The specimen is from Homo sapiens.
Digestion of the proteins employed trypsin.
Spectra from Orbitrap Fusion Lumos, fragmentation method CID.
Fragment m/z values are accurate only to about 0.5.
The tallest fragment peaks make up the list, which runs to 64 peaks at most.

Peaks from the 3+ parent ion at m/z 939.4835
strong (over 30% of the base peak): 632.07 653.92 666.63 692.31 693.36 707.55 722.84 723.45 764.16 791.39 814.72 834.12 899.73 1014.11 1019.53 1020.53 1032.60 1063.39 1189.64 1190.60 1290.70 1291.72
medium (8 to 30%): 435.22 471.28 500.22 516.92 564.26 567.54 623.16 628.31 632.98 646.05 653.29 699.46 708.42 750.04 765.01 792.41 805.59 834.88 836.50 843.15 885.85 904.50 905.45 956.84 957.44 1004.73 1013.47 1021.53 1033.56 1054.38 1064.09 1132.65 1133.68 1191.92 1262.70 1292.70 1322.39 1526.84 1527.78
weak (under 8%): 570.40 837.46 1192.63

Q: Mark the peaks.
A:
| m/z | ion |
|---|---|
| 435.22 | y3 |
| 564.26 | y4 |
| 692.31 | y5 |
| 791.39 | y6 |
| 904.50 | y7 |
| 1019.53 | y8 |
| 1132.65 | y9 |
| 1189.64 | y10 |
| 1290.70 | y11 |
| 646.05 | y11++ |
| 750.04 | y19+++ |
| 471.28 | b2 |
| 570.40 | b3 |
| 699.46 | b4 |
| 836.50 | b5 |
| 1032.60 | b7 |
| 516.92 | b7++ |
| 567.54 | b8++ |
| 1262.70 | b9 |
| 632.07 | b9++ |
| 707.55 | b10++ |
| 1526.84 | b11 |
| 764.16 | b11++ |
| 814.72 | b12++ |
| 843.15 | b13++ |
| 899.73 | b14++ |
| 957.44 | b15++ |
| 1013.47 | b16++ |
| 1063.39 | b17++ |
| 1191.92 | b19++ |
| 805.59 | b12-H2O++ |
| 693.36 | y5 isotope |
| 792.41 | y6 isotope |
| 837.46 | b5 isotope |
| 905.45 | y7 isotope |
| 1020.53 | y8 isotope |
| 1033.56 | b7 isotope |
| 1190.60 | y10 isotope |
| 1291.72 | y11 isotope |
| 1527.78 | b11 isotope |

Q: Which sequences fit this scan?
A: (tmt)-LQVEHPVTEC(triox)ITGLDLVQEM(ox)IR [good, 90%]